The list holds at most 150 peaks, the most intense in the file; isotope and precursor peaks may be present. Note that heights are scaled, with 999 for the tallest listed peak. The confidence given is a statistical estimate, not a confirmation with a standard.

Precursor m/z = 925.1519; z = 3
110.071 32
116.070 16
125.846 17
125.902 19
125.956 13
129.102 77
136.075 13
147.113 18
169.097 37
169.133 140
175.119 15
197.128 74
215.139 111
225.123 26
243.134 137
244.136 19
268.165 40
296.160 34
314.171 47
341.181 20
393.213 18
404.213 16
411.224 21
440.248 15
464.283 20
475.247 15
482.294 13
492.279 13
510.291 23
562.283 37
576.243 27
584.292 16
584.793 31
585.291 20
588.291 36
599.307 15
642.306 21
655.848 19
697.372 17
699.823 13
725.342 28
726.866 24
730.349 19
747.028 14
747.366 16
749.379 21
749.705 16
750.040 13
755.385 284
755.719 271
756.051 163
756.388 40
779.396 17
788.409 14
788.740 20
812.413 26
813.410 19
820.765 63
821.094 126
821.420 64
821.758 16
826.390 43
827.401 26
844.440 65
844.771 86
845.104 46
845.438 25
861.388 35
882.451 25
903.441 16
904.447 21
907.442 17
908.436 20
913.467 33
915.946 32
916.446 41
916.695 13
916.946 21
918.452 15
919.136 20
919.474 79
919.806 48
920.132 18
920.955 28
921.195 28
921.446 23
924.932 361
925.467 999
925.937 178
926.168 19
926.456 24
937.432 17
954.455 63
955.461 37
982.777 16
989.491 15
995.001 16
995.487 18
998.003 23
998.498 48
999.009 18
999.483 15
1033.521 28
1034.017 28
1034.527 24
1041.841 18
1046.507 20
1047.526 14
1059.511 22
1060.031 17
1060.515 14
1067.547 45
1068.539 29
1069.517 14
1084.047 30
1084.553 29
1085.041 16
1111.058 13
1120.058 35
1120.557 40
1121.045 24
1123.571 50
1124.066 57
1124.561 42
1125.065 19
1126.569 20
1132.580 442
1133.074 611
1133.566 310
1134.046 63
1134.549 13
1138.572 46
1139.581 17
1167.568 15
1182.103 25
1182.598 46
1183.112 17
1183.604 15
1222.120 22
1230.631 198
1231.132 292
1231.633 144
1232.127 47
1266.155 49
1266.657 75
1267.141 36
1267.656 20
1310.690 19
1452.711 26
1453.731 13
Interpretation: ELAPVPTAGLKEDGEKAIQTYSAQEK 0.99
Elemental formula: C121H197N31O43
Precursor mass error: +5.7 ppm
Explained intensity: 52%
Cleavages seen: 17 of 25
Protein: Organic solvent tolerance-like N-terminal domain-containing protein (Amuc_0678, B2UPY0)
Location: 64-89
Organism: Akkermansia muciniphila
Neutral mass: 2772.434 Da
Identified fragments: y(1)-H2O 129.10; Imm-Y 136.08; y(1) 147.11; internal-AP 169.10; internal-PV-CO 169.13; internal-PV 197.13; a(2) 215.14; b(2)-H2O 225.12; b(2) 243.13; b(2) isotope 244.14; internal-APV 268.17; b(3)-H2O 296.16; b(3) 314.17; b(4)-H2O 393.21; y(3) 404.21; b(4) 411.22; internal-PTAGL 440.25; y(4) 475.25; a(5) 482.29; b(5)-H2O 492.28; b(5) 510.29; y(5) 562.28; y(6) 725.34; y(13)^2 726.87; y(7) 826.39; y(7) isotope 827.40; y(24)^3 844.44; y(24)^3 isotope 844.77; y(24)^3 2nd isotope 845.10; y(24)^3 3rd isotope 845.44; y(16)-NH3^2 904.45; precursor-H2O^3 919.14; precursor-NH3^3 919.47; precursor-NH3^3 isotope 919.81; precursor-NH3^3 2nd isotope 920.13; y(8)-NH3 937.43; y(8) 954.46; y(8) isotope 955.46; y(18)-NH3^2 989.49; y(18)^2 998.00; y(18)^2 isotope 998.50; y(18)^2 2nd isotope 999.01; y(19)^2 1033.52; y(19)^2 isotope 1034.02; y(19)^2 2nd isotope 1034.53; y(9) 1067.55; y(20)^2 1084.05; y(20)^2 isotope 1084.55; y(21)-H2O^2 1123.57; y(21)-H2O^2 isotope 1124.07; y(21)-H2O^2 2nd isotope 1124.56; y(21)-H2O^2 3rd isotope 1125.07; y(21)^2 1132.58; y(21)^2 isotope 1133.07; y(21)^2 2nd isotope 1133.57; y(10) 1138.57; y(10) isotope 1139.58; y(22)^2 1182.10; y(22)^2 isotope 1182.60; y(23)-NH3^2 1222.12; y(23)^2 1230.63; y(23)^2 isotope 1231.13; y(23)^2 2nd isotope 1231.63; y(23)^2 3rd isotope 1232.13; y(24)^2 1266.16; y(24)^2 isotope 1266.66; y(13) 1452.71

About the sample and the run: The material is from Akkermansia muciniphila ATCC BAA-835. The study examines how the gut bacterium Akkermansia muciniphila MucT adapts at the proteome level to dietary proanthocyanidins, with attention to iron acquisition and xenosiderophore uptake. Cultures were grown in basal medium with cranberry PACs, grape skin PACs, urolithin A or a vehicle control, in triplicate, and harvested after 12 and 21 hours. Recorded for this sample: strain: MucT (ATCC BAA-835); material: cells; medium: basal medium; treatment: vehicle control; time: 21 h. The digesting enzyme was trypsin. MS/MS on Orbitrap Exploris 480, fragmentation by HCD.